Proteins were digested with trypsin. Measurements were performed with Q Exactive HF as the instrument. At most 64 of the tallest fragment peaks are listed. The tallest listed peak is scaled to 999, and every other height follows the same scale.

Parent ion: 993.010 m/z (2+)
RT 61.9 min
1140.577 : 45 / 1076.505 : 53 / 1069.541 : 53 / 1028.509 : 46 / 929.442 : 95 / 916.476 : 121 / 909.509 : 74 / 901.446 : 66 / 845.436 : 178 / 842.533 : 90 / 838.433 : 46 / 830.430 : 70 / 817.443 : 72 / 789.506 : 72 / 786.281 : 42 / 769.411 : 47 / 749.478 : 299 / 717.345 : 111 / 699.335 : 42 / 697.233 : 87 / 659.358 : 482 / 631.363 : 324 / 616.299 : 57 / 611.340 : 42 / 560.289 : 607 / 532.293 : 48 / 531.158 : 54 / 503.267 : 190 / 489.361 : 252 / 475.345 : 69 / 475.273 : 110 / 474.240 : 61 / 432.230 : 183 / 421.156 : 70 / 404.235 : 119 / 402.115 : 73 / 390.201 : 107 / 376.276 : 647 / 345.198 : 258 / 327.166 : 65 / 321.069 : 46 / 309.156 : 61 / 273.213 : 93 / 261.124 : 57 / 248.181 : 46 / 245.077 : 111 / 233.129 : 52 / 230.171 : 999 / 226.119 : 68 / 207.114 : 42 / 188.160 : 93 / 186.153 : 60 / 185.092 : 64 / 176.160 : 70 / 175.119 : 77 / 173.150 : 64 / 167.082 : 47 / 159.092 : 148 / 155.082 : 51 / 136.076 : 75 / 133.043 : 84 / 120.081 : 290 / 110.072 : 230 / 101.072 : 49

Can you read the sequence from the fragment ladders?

Precursor m/z = 993.010, charge = 2+, neutral mass = 1984.005 Da.

y series from the C-terminal end, starting value H2O + H+ (19.018):
y1 376.276: +357.258 = K(+229.16)
y2 489.361: +113.085 = L/I
y4 749.478: +260.117 = a gap that fits L/I + M(+15.99), or P + Y (order open)
y5 909.509: +160.031 = C(+57.02)
y6 1069.541: +160.032 = C(+57.02)
y7 1140.577: +71.036 = A
Remainder from the last y ion to MH+: 844.44 = unidentified residues

The b series goes from the N-terminus, and its starting value is a proton (1.007):
b1 345.198: +344.191 = D with the terminal +229.16
b2 432.230: +87.032 = S
b3 503.267: +71.037 = A
b4 560.289: +57.022 = G
b5 659.358: +99.069 = V
b6 845.436: +186.078 = W
b7 916.476: +71.040 = A
b8 1076.505: +160.029 = C(+57.02)

The steps fix (tmt)-DSAGVWAC(cam)C(cam)[260.117]LK(tmt), where a mass stands for residues that they leave open. Any L could be I.

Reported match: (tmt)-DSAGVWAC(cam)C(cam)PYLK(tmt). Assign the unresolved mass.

Gap 260.117 -> PY (260.116)
Whole peptide: calculated 1983.995 Da, measured 1984.005.

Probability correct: 0.99
Fragment assignments: 133.043 is C(cam) immonium; 136.076 is Y immonium; 159.092 is W immonium; 230.171 is whole tag; 233.129 is PY-CO internal; 261.124 is PY internal; 321.069 is C(cam)C(cam) internal; 345.198 is b1; 376.276 is y1; 404.235 is a2; 421.156 is C(cam)PY internal; 432.230 is b2; 475.273 is a3; 489.361 is y2; 503.267 is b3; 532.293 is a4; 560.289 is b4; 631.363 is a5; 659.358 is b5; 749.478 is y4; 817.443 is a6; 845.436 is b6; 909.509 is y5; 916.476 is b7; 1069.541 is y6; 1076.505 is b8; 1140.577 is y7